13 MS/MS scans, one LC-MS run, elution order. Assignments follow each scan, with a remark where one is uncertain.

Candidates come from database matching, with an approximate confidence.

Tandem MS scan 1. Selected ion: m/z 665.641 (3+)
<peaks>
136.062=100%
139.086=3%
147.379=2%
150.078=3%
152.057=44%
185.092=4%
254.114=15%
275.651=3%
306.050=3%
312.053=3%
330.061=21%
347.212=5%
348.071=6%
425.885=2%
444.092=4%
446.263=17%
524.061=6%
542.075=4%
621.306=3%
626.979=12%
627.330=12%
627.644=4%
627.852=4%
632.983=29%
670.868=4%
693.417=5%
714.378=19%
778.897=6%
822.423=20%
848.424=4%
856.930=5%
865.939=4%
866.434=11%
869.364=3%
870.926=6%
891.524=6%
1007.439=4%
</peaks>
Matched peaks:
m/z 693.417: y6
m/z 347.212: y6++
m/z 891.524: y8 +PT
m/z 446.263: y8++
m/z 670.868: y12++
m/z 714.378: y13++ +S
m/z 778.897: y14++ +E
m/z 822.423: y15++ +S
m/z 185.092: b2 +SP
m/z 856.930: y16-H3PO4++
m/z 254.114: b3-H3PO4
m/z 869.364: b9-H3PO4
m/z 632.983: parent-H3PO4+++
Peptide: SPS[Phospho]SESSPQHPTPPARPR
Posterior probability: 65%
Could also be: S[Phospho]PSSESSPQHPTPPARPR - 20%
The doubt is over which residue is modified.
Protein's organism: Homo sapiens

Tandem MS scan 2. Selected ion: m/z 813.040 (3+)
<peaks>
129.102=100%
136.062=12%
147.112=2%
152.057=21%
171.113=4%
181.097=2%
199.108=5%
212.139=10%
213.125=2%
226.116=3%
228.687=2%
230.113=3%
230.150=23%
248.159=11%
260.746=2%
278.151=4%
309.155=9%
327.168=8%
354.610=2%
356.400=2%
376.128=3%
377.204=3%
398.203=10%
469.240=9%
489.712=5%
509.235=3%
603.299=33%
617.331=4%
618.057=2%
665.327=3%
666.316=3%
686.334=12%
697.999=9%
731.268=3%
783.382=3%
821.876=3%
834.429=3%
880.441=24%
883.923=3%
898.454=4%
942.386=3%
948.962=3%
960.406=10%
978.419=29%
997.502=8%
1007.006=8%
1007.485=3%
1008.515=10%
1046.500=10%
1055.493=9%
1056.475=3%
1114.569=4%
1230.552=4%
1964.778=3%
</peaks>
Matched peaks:
m/z 147.112: y1 +K
m/z 248.159: y2 +T
m/z 377.204: y3 +E
m/z 603.299: y5 +PE
m/z 978.419: y8 +PPT[Phospho]
m/z 489.712: y8++
m/z 230.150: b2 +TK
m/z 129.102: y1-H2O
m/z 686.334: y6-H3PO4
m/z 783.382: y7-H3PO4
m/z 880.441: y8-H3PO4
m/z 960.406: y8-H2O
m/z 617.331: y11-H3PO4++
m/z 1055.493: y20-H3PO4++
m/z 212.139: b2-H2O
m/z 213.125: b2-NH3
m/z 1008.515: b11-H3PO4
m/z 1046.500: b20-H3PO4++
m/z 171.113: internal PT-CO
m/z 181.097: internal PT-H2O
m/z 199.108: internal PT
m/z 226.116: internal PQ
m/z 230.113: internal TQ
m/z 309.155: internal PTQ-H2O
m/z 327.168: internal PTQ
m/z 376.128: internal PPT[Phospho]
m/z 398.203: internal PTQA
m/z 469.240: internal PTQAA
m/z 731.268: internal PPT[Phospho]PEE
Peptide: TKPTQAAGPSS[Phospho]PQKPPT[Phospho]PEETK
Posterior probability: 70%
Could also be: TKPTQAAGPS[Phospho]SPQKPPT[Phospho]PEETK - 10%; TKPT[Phospho]QAAGPSSPQKPPT[Phospho]PEETK - 10%
The doubt is over which residue is modified.
Protein's organism: Homo sapiens

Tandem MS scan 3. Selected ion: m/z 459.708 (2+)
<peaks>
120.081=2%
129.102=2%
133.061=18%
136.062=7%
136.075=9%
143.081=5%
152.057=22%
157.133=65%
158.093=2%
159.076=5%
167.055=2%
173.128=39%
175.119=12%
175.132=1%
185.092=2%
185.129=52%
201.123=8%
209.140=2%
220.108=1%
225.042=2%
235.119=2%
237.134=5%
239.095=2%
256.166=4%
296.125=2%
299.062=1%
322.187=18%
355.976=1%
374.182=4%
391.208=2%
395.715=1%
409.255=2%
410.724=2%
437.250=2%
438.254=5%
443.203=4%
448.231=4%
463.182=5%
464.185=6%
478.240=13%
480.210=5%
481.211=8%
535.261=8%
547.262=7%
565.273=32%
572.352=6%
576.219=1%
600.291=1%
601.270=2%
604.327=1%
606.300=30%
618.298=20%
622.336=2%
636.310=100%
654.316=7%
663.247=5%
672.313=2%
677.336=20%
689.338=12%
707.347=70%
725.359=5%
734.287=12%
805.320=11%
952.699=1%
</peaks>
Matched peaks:
m/z 175.119: y1 +R
m/z 322.187: y2 +F
m/z 576.219: y4 +SS[Phospho]
m/z 663.247: y5 +S
m/z 734.287: y6 +A
m/z 805.320: y7 +A
m/z 185.129: b2 +IA
m/z 256.166: b3 +A
m/z 158.093: y1-NH3
m/z 391.208: y3-H3PO4
m/z 478.240: y4-H3PO4
m/z 565.273: y5-H3PO4
m/z 636.310: y6-H3PO4
m/z 707.347: y7-H3PO4
m/z 157.133: a2
m/z 410.724: parent-H3PO4++
m/z 143.081: internal AA
m/z 159.076: internal AS
m/z 120.081: F immonium
Peptide: IAASSS[Phospho]FR
Posterior probability: 60%
Could also be: IAASS[Phospho]SFR - 35%
The doubt is over which residue is modified.
Protein's organism: Homo sapiens

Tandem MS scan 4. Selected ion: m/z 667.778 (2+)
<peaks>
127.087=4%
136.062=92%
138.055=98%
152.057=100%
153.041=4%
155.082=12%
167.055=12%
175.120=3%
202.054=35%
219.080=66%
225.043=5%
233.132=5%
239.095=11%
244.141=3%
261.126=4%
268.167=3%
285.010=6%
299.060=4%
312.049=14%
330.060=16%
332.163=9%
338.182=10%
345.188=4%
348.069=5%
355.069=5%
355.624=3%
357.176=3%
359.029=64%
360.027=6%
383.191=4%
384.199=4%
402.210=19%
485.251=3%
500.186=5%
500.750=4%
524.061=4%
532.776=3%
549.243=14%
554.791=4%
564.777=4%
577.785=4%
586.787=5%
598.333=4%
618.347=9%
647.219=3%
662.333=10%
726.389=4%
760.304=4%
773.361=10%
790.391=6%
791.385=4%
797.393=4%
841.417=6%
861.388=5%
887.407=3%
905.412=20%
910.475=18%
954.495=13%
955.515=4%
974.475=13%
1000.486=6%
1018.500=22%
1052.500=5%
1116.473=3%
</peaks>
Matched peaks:
m/z 175.120: y1 +R
m/z 500.186: y4 +GTS[Phospho]
m/z 647.219: y5 +M[Oxidation]
m/z 760.304: y6 +L
m/z 1116.473: y9 +LDQ
m/z 219.080: b2 +AM[Oxidation]
m/z 332.163: b3 +L
m/z 244.141: y2-H3PO4
m/z 345.188: y3-H3PO4
m/z 402.210: y4-H3PO4
m/z 549.243: y5-H3PO4
m/z 662.333: y6-H3PO4
m/z 790.391: y7-H3PO4
m/z 905.412: y8-H3PO4
m/z 1018.500: y9-H3PO4
m/z 155.082: b2-CH4SO
m/z 268.167: b3-CH4SO
m/z 383.191: b4-CH4SO
m/z 357.176: internal LDQ
Peptide: AM[Oxidation]LDQLM[Oxidation]GTS[Phospho]R
Posterior probability: 90%
Could also be: AM[Oxidation]LDQLM[Oxidation]GT[Phospho]SR - 10%
The doubt is over which residue is modified.
Bond coverage: 6 of 10
Protein's organism: Homo sapiens

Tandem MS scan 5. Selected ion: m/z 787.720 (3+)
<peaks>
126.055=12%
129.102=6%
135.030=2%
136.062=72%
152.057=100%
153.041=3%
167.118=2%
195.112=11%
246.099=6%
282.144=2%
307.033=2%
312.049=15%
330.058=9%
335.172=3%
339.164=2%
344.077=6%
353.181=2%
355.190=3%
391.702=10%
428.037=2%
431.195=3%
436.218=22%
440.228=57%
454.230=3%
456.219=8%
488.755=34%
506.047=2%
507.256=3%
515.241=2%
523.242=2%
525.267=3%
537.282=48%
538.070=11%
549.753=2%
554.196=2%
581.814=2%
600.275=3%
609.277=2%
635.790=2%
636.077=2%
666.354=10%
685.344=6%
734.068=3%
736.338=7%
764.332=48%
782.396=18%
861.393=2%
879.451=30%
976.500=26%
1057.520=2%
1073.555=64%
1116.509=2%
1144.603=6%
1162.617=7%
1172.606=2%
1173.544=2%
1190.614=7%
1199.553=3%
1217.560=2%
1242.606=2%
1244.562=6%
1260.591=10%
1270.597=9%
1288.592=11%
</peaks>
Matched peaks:
m/z 685.344: y6
m/z 782.396: y7 +P
m/z 391.702: y7++
m/z 879.451: y8 +P
m/z 440.228: y8++
m/z 976.500: y9 +P
m/z 488.755: y9++
m/z 1073.555: y10 +P
m/z 537.282: y10++
m/z 1144.603: y11 +A
m/z 554.196: b4
m/z 764.332: b6 +PL
m/z 861.393: b7 +P
m/z 431.195: b7++
m/z 523.242: b9++ +PS
m/z 1116.509: b10 +A
m/z 1217.560: b11 +T
m/z 609.277: b11++
m/z 1288.592: b12 +A
m/z 456.219: b4-H3PO4
m/z 666.354: b6-H3PO4
m/z 549.753: b10-H2O++
m/z 1199.553: b11-H2O
m/z 600.275: b11-H2O++
m/z 1190.614: b12-H3PO4
m/z 635.790: b12-H2O++
m/z 736.338: a6
m/z 1260.591: a12
m/z 167.118: internal PP-CO
m/z 195.112: internal PP
m/z 282.144: internal PPS
m/z 353.181: internal PPSA
m/z 454.230: internal PPSAT
m/z 525.267: internal PPSATA
Peptide: TRS[Phospho]EPLPPSATAPPPPGPMQPR
Posterior probability: 60%
Could also be: T[Phospho]RSEPLPPSATAPPPPGPMQPR - 35%
The doubt is over which residue is modified.
Protein's organism: Homo sapiens

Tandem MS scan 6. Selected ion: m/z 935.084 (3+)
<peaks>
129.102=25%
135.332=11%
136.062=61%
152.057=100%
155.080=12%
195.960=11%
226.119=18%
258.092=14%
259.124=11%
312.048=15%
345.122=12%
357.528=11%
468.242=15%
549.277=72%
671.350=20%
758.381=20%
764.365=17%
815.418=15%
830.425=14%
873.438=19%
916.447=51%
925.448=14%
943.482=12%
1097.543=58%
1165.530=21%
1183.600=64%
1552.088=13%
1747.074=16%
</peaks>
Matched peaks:
m/z 671.350: y7
m/z 758.381: y8 +S
m/z 916.447: y10 +SA
m/z 1183.600: y13 +PGL
m/z 764.365: y16++ +PC[Carbamidomethyl]S
m/z 925.448: y20++
m/z 226.119: internal GPA
m/z 345.122: internal PC[Carbamidomethyl]S
Peptide: QQSLGGSES[Phospho]PGPAPC[Carbamidomethyl]SPGLSASPASSPGR
Posterior probability: 35%
Could also be: QQS[Phospho]LGGSESPGPAPC[Carbamidomethyl]SPGLSASPASSPGR - 15%; QQSLGGS[Phospho]ESPGPAPC[Carbamidomethyl]SPGLSASPASSPGR - 10%
The doubt is over which residue is modified.

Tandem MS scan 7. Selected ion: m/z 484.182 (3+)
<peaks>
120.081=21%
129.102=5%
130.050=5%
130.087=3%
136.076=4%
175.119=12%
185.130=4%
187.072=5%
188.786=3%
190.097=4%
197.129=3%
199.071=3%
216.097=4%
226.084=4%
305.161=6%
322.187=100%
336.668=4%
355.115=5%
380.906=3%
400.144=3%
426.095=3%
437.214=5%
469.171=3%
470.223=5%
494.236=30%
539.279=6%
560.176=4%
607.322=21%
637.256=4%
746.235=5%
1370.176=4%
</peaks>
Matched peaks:
m/z 175.119: y1 +R
m/z 322.187: y2 +F
m/z 437.214: y3 +D
m/z 494.236: y4 +G
m/z 607.322: y5 +L
m/z 216.097: b2 +SQ
m/z 305.161: y2-NH3
m/z 199.071: b2-NH3
m/z 400.144: b4-H3PO4
m/z 560.176: b5-H3PO4
m/z 746.235: b7-H3PO4
m/z 187.072: internal GE
m/z 120.081: F immonium
Peptide: SQS[Phospho]DC[Carbamidomethyl]GELGDFR
Posterior probability: 98%
Bond coverage: 6 of 11
Protein's organism: Homo sapiens

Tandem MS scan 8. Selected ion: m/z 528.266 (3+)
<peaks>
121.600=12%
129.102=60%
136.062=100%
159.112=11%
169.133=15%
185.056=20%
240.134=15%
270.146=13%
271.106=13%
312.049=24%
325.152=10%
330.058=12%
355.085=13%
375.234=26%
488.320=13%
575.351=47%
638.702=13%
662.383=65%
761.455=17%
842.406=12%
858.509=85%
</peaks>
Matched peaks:
m/z 375.234: y3 +LSR
m/z 488.320: y4 +I
m/z 575.351: y5 +S
m/z 662.383: y6 +S
m/z 761.455: y7 +V
m/z 858.509: y8 +P
m/z 185.056: b2-NH3
m/z 271.106: b3-H3PO4
Peptide: SNS[Phospho]VEKPVSSILSR
Posterior probability: 80%
Could also be: S[Phospho]NSVEKPVSSILSR - 20%
The doubt is over which residue is modified.
Protein's organism: Homo sapiens

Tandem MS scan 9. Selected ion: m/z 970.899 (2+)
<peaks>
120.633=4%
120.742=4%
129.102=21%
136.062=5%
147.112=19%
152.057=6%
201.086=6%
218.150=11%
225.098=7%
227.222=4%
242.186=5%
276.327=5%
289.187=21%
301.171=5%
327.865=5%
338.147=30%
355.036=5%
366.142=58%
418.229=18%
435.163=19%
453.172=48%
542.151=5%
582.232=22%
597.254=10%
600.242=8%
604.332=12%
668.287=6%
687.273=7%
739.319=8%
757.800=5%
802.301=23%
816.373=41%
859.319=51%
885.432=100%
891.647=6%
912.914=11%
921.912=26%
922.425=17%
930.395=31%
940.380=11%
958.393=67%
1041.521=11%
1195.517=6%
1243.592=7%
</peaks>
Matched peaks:
m/z 147.112: y1 +K
m/z 218.150: y2 +A
m/z 289.187: y3 +A
m/z 418.229: y4 +E
m/z 604.332: y6 +SV
m/z 366.142: b3 +[Acetyl]-ADH
m/z 453.172: b4 +S
m/z 600.242: b5 +F
m/z 687.273: b6 +S
m/z 802.301: b7 +D
m/z 859.319: b8 +G
m/z 958.393: b9 +V
m/z 129.102: y1-H2O
m/z 885.432: y9-H3PO4
m/z 1041.521: y11-H3PO4
m/z 1243.592: y13-H3PO4
m/z 435.163: b4-H2O
m/z 582.232: b5-H2O
m/z 940.380: b9-H2O
m/z 201.086: a2
m/z 338.147: a3
m/z 930.395: a9
m/z 921.912: parent-H3PO4++
m/z 225.098: internal HS
Peptide: [Acetyl]-ADHSFSDGVPS[Phospho]DSVEAAK
Posterior probability: 95%
Bond coverage: 12 of 17
Protein's organism: Homo sapiens

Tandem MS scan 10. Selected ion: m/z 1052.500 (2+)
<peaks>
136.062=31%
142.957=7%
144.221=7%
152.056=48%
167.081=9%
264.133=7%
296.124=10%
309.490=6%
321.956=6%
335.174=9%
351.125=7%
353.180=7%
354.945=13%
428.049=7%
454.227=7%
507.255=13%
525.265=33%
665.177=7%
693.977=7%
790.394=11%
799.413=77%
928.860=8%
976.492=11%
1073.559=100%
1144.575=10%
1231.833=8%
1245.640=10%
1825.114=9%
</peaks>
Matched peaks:
m/z 976.492: y9
m/z 1073.559: y10 +P
m/z 1144.575: y11 +A
m/z 1245.640: y12 +T
m/z 799.413: y16++
m/z 790.394: y16-H2O++
m/z 296.124: b3-H3PO4
m/z 353.180: internal PPSA
m/z 454.227: internal PPSAT
m/z 525.265: internal PPSATA
Peptide: S[Phospho]EPLPPSATAPPPPGPMQPR
Posterior probability: 90%
Bond coverage: 5 of 19
Protein's organism: Homo sapiens

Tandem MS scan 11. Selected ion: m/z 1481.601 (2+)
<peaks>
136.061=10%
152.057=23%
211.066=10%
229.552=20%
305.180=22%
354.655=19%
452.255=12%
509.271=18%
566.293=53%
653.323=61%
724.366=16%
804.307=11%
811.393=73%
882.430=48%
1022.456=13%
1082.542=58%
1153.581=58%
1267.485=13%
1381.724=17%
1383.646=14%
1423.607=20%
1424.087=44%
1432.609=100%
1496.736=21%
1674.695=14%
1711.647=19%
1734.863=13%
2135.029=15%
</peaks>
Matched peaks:
m/z 305.180: y3 +GTK
m/z 452.255: y4 +F
m/z 509.271: y5 +G
m/z 566.293: y6 +G
m/z 653.323: y7 +S
m/z 724.366: y8 +A
m/z 811.393: y9 +S
m/z 882.430: y10 +A
m/z 1082.542: y12 +SL
m/z 1153.581: y13 +A
m/z 1496.736: y16 +DEV
m/z 1424.087: y28++
m/z 804.307: b8
m/z 1711.647: b16-H3PO4
m/z 1432.609: parent-H3PO4++
Peptide: DSQDASAEQS[Phospho]DHDDEVASLASASGGFGTK
Posterior probability: 70%
Could also be: DS[Phospho]QDASAEQSDHDDEVASLASASGGFGTK - 15%; DSQDAS[Phospho]AEQSDHDDEVASLASASGGFGTK - 10%
The doubt is over which residue is modified.
Protein's organism: Homo sapiens

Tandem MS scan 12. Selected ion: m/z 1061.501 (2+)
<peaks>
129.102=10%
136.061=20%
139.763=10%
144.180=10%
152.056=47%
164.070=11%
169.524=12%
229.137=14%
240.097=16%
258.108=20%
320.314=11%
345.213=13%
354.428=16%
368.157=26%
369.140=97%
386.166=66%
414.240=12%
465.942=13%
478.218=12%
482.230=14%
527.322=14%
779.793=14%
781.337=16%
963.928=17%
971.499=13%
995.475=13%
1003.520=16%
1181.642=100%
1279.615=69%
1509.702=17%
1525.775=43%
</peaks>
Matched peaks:
m/z 345.213: y3 +PTK
m/z 1279.615: y11
m/z 1509.702: y13 +TE
m/z 258.108: b2 +QE
m/z 386.166: b3 +Q
m/z 129.102: y1-H2O
m/z 527.322: y5-H3PO4
m/z 971.499: y9-H3PO4
m/z 1181.642: y11-H3PO4
m/z 1525.775: y14-H3PO4
m/z 240.097: b2-H2O
m/z 368.157: b3-H2O
m/z 369.140: b3-NH3
Peptide: QEQINTEPLEDTVLS[Phospho]PTK
Posterior probability: 98%
Bond coverage: 5 of 17
Protein's organism: Homo sapiens

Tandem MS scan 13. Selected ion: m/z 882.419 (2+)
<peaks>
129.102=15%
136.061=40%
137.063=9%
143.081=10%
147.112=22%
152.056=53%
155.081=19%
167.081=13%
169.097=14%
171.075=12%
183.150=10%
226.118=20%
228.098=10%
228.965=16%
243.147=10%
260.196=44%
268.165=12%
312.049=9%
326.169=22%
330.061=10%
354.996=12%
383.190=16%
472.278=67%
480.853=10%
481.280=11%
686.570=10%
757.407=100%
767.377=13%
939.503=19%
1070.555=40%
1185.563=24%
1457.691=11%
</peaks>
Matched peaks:
m/z 147.112: y1 +K
m/z 260.196: y2 +I
m/z 472.278: y4 +PD
m/z 757.407: y7 +PST
m/z 143.081: b2 +AA
m/z 481.280: b6
m/z 129.102: y1-H2O
m/z 1070.555: y10-H3PO4
m/z 155.081: internal GP
m/z 226.118: internal AGP
m/z 268.165: internal GPL
m/z 326.169: internal PLD
m/z 383.190: internal GPLD
Peptide: AAAGPLDMS[Phospho]LPSTPDIK
Posterior probability: 99%
Bond coverage: 6 of 16
Protein's organism: Homo sapiens

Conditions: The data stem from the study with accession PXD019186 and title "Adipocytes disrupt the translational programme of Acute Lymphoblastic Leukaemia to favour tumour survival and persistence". The sample was prepared from Homo sapiens. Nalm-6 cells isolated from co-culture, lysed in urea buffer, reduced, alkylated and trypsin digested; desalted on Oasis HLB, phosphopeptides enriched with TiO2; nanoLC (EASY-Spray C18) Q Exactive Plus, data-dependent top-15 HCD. Recorded for this sample: strain: Nalm-6; material: leukaemia cells isolated from co-culture; health: acute lymphoblastic leukaemia; medium: RPMI 1640 with 10% FBS; extract: phosphopeptides (TiO2 enrichment). Proteins were cut into peptides with trypsin. The experiment used HCD for fragmentation.